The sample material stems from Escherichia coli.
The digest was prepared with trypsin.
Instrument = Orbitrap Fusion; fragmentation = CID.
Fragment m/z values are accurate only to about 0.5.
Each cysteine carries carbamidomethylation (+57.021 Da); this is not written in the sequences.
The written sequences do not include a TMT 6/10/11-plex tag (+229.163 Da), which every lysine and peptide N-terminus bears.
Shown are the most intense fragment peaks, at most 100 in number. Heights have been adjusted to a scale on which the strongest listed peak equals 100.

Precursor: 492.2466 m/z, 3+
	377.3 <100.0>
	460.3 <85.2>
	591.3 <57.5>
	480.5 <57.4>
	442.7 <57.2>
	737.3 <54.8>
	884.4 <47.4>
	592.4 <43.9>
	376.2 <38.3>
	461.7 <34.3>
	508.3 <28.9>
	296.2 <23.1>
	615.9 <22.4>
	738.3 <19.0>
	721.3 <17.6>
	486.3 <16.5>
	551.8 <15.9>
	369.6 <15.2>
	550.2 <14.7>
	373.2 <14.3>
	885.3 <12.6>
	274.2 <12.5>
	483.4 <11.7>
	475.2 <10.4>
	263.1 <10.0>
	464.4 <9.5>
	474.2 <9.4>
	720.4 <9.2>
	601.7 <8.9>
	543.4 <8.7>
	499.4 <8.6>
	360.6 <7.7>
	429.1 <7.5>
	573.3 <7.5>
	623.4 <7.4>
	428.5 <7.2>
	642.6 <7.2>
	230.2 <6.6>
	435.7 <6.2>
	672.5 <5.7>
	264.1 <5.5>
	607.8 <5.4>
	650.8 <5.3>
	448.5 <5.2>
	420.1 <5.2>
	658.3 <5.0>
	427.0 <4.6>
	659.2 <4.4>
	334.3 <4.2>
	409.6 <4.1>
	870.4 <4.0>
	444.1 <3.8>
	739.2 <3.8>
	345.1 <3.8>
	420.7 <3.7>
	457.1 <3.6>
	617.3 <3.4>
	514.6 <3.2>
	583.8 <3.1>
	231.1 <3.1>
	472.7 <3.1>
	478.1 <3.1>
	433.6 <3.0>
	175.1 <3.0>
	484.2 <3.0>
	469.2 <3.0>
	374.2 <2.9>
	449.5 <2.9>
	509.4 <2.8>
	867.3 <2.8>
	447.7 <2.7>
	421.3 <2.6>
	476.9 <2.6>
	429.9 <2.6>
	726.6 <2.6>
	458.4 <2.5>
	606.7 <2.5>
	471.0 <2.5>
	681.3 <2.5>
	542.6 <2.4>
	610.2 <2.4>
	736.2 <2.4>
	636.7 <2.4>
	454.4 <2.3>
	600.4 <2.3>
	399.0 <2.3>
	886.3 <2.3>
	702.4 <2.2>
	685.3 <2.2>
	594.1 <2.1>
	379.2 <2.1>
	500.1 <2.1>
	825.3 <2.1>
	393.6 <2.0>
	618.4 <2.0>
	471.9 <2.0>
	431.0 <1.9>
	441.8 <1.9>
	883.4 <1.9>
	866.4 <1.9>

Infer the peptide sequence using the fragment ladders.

Given a precursor m/z of 492.2466 and a charge of 3+, the neutral mass equals 1473.718 Da.

y ions in order from the C-terminus, measured from water plus a proton (19.018):
y1 175.1: +156.1 = R
y2 274.2: +99.1 = V
y3 373.2: +99.0 = V
y4 460.3: +87.1 = S
y5 591.3: +131.0 = M
Last y ion to whole peptide (MH+): 883.4 = a gap (residues unknown)

Reading from the N-terminal end, the b series starts at a proton (1.007):
b(n) 737.3: +736.3 = a gap (residues unknown)
b(n) 884.4: +147.1 = F

Reading, N- to C-terminus: (736.3 Da)FMSVVR (unresolved stretches are given as masses).

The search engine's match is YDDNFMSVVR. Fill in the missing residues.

736.3 Da is [+229.1629]-YDDN, whose residues add up to 736.323.
Total: 1473.713 Da calculated, 1473.718 Da from the precursor.

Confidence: 99%
Annotation:
y1	175.1
y2	274.2
y5++	296.2
y6++	369.6
y3	373.2
y3 isotope	374.2
b5++	442.7
y4	460.3
y8-H2O++	475.2
precursor-H2O+++	486.3
b6-H2O++	499.4
b2 or b6++	508.3
b7++	551.8
y5	591.3
b8++	601.7
y6-H2O or b4-NH3	720.4
y6-NH3	721.3
b4	737.3
b4 isotope	738.3
b5	884.4
b5 isotope	885.3